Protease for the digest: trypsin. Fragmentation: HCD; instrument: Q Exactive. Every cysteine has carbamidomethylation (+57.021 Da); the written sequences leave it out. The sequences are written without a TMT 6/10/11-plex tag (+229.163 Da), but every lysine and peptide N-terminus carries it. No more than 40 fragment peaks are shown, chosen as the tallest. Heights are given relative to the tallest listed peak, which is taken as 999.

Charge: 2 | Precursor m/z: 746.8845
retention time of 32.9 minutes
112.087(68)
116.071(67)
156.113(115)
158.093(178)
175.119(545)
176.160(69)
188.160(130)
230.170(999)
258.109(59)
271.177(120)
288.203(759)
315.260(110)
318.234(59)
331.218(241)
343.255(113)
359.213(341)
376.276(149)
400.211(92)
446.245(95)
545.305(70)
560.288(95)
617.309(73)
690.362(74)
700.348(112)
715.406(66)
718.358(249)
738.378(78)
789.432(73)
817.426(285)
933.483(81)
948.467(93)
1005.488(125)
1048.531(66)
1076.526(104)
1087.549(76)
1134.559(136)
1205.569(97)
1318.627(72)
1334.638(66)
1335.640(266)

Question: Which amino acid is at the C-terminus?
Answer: Arginine, R.

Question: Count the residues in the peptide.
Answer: Residues: 12.

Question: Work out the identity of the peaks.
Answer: [(175.119, "y_1"), (288.203, "y_2"), (545.305, "y_5"), (933.483, "y_9"), (1134.559, "y_11"), (359.213, "b_1"), (446.245, "b_2"), (560.288, "b_3"), (617.309, "b_4"), (718.358, "b_5"), (817.426, "b_6"), (948.467, "b_7"), (1005.488, "b_8"), (1076.526, "b_9"), (1205.569, "b_10"), (158.093, "y_1-NH3"), (271.177, "y_2-NH3"), (700.348, "b_5-H2O"), (331.218, "a_1"), (690.362, "a_5"), (789.432, "a_6"), (1048.531, "a_9"), (738.378, "p-NH3²⁺"), (258.109, "int GAE"), (112.087, "imm. R-NH3"), (230.170, "intact tag")]

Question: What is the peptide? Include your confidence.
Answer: ESNGTVMGAELR (prob. 0.99)